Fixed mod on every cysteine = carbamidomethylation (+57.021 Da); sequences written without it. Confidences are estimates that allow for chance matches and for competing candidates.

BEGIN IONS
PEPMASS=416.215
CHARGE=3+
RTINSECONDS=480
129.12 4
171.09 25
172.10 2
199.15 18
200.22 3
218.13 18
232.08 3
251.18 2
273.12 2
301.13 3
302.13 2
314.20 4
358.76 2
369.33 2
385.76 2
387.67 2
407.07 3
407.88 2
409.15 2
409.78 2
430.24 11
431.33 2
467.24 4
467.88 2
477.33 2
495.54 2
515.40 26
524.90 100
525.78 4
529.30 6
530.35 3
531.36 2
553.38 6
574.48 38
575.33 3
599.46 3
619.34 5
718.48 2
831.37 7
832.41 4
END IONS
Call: VVDYPKDPDAK (near certain)
Elemental formula: C56H87N13O19
Monoisotopic mass: 1245.6241 Da
Share of listed intensity explained: 76%
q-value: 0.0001
Protein: Uncharacterized protein (Tb10.26.0585, Q389K3)
Measured neutral mass: 1245.623 Da
Peak labels: 129.12 [y1-H2O], 171.09 [a2], 199.15 [b2], 218.13 [y2], 314.20 [b3], 385.76 [y7(2+)], 430.24 [y4], 431.33 [y4 13C], 467.24 [y8(2+)], 477.33 [b4], 515.40 [b9(2+)], 524.90 [y9(2+)], 574.48 [y10(2+)]

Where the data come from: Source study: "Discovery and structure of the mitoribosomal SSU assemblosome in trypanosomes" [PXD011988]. The biological material was derived from Trypanosoma brucei brucei TREU927. Sample details: strain: TREU927; material: affinity-purified mitoribosomal small subunit assembly intermediate. Digestion protease: trypsin. Acquisition instrument: LTQ Orbitrap Elite. Expect fragment mass errors of up to 0.5 m/z.